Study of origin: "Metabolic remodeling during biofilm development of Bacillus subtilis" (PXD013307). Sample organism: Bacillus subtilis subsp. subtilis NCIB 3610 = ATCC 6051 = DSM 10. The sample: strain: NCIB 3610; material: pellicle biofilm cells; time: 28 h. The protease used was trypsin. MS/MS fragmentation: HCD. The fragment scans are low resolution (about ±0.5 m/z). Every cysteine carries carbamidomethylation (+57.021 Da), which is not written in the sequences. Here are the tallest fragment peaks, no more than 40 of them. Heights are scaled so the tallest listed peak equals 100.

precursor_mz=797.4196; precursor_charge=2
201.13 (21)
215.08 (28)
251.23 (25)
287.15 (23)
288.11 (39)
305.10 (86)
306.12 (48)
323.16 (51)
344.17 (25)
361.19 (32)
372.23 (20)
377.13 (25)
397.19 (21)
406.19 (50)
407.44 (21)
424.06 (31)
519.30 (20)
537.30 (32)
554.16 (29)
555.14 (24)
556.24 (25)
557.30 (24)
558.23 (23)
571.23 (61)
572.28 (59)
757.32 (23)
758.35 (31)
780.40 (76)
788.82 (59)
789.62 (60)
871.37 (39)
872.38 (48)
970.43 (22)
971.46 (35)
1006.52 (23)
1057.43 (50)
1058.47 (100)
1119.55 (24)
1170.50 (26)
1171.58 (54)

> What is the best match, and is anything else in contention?
HGQTLSVNWPLWR - 99%

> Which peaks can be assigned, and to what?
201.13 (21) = none
215.08 (28) = none
251.23 (25) = none
287.15 (23) = none
288.11 (39) = none
305.10 (86) = b3-H2O
306.12 (48) = none
323.16 (51) = b3
344.17 (25) = y2-NH3
361.19 (32) = y2
372.23 (20) = none
377.13 (25) = none
397.19 (21) = none
406.19 (50) = b4-H2O
407.44 (21) = none
424.06 (31) = b4
519.30 (20) = b5-H2O
537.30 (32) = b5
554.16 (29) = y4-NH3
555.14 (24) = none
556.24 (25) = none
557.30 (24) = none
558.23 (23) = none
571.23 (61) = y4
572.28 (59) = none
757.32 (23) = y5
758.35 (31) = none
780.40 (76) = none
788.82 (59) = none
789.62 (60) = none
871.37 (39) = y6
872.38 (48) = none
970.43 (22) = y7
971.46 (35) = none
1006.52 (23) = b9-NH3
1057.43 (50) = y8
1058.47 (100) = none
1119.55 (24) = none
1170.50 (26) = y9
1171.58 (54) = none

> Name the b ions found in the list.
b3, b4 and b5.

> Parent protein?
Polyketide synthase PksN (pksN, O31782), residues 2351 to 2363.